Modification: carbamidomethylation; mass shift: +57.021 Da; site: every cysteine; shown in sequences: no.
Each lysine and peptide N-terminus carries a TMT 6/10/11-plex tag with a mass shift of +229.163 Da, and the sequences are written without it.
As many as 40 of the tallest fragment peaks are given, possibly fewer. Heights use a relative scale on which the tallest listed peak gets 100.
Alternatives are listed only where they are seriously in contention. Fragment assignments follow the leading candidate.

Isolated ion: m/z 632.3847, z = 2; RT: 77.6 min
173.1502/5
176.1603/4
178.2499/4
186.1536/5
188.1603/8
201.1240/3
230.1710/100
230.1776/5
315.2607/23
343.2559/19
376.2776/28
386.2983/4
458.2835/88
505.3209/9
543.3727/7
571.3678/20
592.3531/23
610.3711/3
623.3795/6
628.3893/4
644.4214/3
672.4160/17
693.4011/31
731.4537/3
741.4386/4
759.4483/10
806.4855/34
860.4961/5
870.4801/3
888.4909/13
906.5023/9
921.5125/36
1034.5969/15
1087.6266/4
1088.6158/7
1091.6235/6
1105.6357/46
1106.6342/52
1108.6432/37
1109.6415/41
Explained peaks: y(1) +K (376.2776), y(2) +E (505.3209), y(3) +S (592.3531), y(4) +T (693.4011), y(5) +I (806.4855), y(6) +D (921.5125), b(1) +I (343.2559), b(2) +D (458.2835), b(3) +I (571.3678), b(4) +T (672.4160), b(5) +S (759.4483), b(6) +E (888.4909), b(5)-H2O (741.4386), b(6)-H2O (870.4801), a(1) (315.2607), a(3) (543.3727), a(4) (644.4214), a(5) (731.4537), a(6) (860.4961), precursor-H2O^2 (623.3795), whole tag (230.1710)
ID: IDITSEK (confidence 0.99)
Precursor error: +4.8 ppm; Intensity explained: 65%; Bond coverage: 6 of 6; Organism: Desulfitobacterium hafniense; Measured neutral mass: 1262.755 Da; Order not shown by the fragments: none

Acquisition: The sample is from Desulfitobacterium hafniense DCB-2. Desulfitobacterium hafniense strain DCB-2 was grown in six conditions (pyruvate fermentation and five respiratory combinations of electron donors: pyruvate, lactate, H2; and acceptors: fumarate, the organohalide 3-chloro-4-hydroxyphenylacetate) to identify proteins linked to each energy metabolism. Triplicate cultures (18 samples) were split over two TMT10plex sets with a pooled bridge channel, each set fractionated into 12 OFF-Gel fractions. Sample conditions: strain: DCB-2; material: cells; extract: OFF-Gel peptide fraction; fraction: 04. Proteins were cut into peptides with trypsin. MS/MS on Orbitrap Fusion Lumos, fragmentation by HCD.